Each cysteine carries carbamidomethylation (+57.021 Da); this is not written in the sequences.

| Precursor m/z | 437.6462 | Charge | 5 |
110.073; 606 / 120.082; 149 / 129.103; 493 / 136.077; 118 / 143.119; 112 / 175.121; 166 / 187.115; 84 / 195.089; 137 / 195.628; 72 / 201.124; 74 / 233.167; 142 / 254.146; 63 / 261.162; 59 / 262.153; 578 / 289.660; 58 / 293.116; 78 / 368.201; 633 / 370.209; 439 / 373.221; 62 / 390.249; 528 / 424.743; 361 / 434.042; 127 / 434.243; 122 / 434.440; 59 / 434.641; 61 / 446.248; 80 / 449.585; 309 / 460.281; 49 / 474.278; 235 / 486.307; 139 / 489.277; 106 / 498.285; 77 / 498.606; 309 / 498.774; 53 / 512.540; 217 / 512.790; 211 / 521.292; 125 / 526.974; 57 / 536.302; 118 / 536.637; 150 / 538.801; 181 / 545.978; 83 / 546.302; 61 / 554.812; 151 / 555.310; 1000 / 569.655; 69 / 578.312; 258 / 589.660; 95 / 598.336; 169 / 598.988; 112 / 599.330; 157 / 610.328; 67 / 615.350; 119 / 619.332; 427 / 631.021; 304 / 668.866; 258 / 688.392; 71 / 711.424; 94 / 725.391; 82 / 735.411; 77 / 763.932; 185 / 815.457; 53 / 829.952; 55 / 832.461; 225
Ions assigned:
y1 175.121
y2 262.153
y3 390.249
y3²⁺ 195.628
y4 521.292
y5 578.312
y5²⁺ 289.660
y9²⁺ 554.812
y9³⁺ 370.209
y10²⁺ 619.332
y11²⁺ 668.866
y11³⁺ 446.248
y16³⁺ 631.021
b2 195.089
b5²⁺ 254.146
b7²⁺ 368.201
b8²⁺ 424.743
b9²⁺ 474.278
b10²⁺ 538.801
b12³⁺ 449.585
b13³⁺ 498.606
b14³⁺ 536.302
b15²⁺ 832.461
b15³⁺ 555.310
b16³⁺ 598.988
y3-NH3 373.221
y3-NH3²⁺ 187.115
y9-NH3²⁺ 546.302
y10-H2O²⁺ 610.328
b5-H2O 489.277
parent-H2O⁵⁺ 434.042
parent-NH3⁵⁺ 434.243
int(FI-CO) 233.167
int(FI) 261.162
imm. H 110.073
imm. F 120.082
parent-NH3⁵⁺ M+1 434.440
parent-NH3⁵⁺ M+2 434.641
b14³⁺ M+1 536.637
Best candidate: HGVGRIDIVENRFIGMKSR, 99%
Modified residues: none
Elemental formula: C94H158N32O26S
Explained intensity: 75%
Backbone bonds with an ion: 14 of 18
Protein match: Argininosuccinate synthase (ASS1, P00966)
Position in protein: 261-279
Taxon: Homo sapiens
Order taken from the database: H1-G2, G4-R5, I6-D7, N11-R12

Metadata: Organism of origin: Homo sapiens. The peptides come from proteins digested with trypsin. Fragmentation = HCD.